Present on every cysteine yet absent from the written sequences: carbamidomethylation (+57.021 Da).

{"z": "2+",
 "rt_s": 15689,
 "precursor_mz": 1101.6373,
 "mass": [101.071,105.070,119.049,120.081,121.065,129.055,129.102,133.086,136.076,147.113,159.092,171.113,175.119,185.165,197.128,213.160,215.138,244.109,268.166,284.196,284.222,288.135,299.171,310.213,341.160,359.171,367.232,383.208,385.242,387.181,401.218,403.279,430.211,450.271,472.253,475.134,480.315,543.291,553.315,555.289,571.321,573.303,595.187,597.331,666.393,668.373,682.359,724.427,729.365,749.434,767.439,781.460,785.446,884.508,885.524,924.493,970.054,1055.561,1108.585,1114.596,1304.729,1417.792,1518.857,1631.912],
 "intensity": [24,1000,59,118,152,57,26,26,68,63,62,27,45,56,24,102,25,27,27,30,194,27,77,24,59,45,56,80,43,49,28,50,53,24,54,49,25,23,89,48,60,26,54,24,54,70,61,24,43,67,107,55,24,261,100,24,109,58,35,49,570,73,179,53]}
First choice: LVATWLTLPVALLETMFGVK
Probability: 0.99
Also possible: none
Modifications: none
Error: +3.0 ppm
Explained intensity: 42%
Source protein: Lysocardiolipin acyltransferase 1 (LCLAT1, Q6UWP7)
Observed mass: 2201.260 Da
Order taken from the database: L1-V2, P9-V10, A11-L12, L13-E14, T15-M16, F17-V19
Identified fragments: 120.081 [Imm-F], 129.102 [y1-H2O], 147.113 [y1], 159.092 [Imm-W], 185.165 [a2], 213.160 [b2], 268.166 [int. PVA], 284.196 [b3], 310.213 [int. LPV], 341.160 [int. ATW-H2O], 359.171 [int. ATW], 367.232 [b4-H2O], 383.208 [int. TWL-H2O], 385.242 [b4], 401.218 [int. TWL], 450.271 [y4], 472.253 [int. ATWL], 553.315 [b5-H2O], 571.321 [b5], 666.393 [b6-H2O], 682.359 [y6], 767.439 [b7-H2O], 785.446 [b7], 924.493 [y8], 1108.585 [y10], 1304.729 [y12], 1417.792 [y13], 1518.857 [y14], 1631.912 [y15]

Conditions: The analysed material came from Homo sapiens. Recorded for this sample: material: cell line; strain: SNU119. Protease: trypsin. Fragment ions were generated by HCD.